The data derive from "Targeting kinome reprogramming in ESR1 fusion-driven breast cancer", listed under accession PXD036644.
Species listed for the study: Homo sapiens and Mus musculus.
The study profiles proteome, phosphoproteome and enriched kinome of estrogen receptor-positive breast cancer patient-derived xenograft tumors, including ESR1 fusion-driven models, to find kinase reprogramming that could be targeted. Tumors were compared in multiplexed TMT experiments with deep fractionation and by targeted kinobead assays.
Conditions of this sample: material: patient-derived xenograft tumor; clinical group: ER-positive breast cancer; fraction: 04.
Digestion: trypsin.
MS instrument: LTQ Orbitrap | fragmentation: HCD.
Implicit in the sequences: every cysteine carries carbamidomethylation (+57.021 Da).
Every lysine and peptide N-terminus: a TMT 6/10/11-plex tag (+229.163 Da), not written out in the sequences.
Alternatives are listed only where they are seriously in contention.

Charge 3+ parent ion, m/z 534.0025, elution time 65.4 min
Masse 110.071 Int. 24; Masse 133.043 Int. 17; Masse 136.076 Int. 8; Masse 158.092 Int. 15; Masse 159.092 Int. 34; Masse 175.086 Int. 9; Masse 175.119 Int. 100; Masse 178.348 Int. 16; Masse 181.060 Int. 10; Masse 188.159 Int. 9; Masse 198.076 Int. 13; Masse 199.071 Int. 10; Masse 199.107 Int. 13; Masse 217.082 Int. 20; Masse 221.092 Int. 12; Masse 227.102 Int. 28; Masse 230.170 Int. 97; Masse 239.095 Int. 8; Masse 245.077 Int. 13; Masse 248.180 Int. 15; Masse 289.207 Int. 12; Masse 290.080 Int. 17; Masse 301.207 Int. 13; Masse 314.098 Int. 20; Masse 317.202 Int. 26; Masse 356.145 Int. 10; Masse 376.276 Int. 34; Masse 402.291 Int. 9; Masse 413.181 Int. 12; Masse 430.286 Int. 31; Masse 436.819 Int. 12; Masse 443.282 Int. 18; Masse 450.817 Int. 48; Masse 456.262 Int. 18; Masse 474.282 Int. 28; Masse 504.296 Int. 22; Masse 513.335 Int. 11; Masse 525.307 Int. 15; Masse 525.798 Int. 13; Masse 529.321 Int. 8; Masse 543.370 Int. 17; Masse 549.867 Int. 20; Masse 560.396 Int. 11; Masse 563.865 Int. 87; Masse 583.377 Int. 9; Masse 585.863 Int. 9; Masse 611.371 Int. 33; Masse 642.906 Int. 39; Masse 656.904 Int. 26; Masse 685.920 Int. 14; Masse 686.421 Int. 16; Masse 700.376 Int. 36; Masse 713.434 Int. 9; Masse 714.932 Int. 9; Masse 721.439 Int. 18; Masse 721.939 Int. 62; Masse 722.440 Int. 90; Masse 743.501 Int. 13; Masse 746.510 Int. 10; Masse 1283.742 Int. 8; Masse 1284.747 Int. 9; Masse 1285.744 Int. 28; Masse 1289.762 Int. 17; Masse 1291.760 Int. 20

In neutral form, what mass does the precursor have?
It is 1598.986 Da, since (m/z − 1.00728) × 3 gives that value.

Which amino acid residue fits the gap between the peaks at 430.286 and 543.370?
Delta = 113.084; match: leucine or isoleucine (L/I) (residue mass 113.084).

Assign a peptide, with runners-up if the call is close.
SIIKPEWIR
Certainty: confident
Competing matches: none

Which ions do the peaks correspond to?
175.119 → y1
474.282 → y3
700.376 → y5
529.321 → y6^2+
585.863 → y7^2+
317.202 → b1
430.286 → b2
543.370 → b3
450.817 → b4^2+
563.865 → b6^2+
656.904 → b7^2+
158.092 → y1-NH3
289.207 → a1
402.291 → a2
413.181 → int. PEW
159.092 → W immonium
230.170 → whole tag

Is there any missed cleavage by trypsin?
Zero missed sites.

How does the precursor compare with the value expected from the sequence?
theoretical_mz=534.0044; error=-3.6 ppm.

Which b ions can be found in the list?
b1, b2, b3, b4, b6 and b7.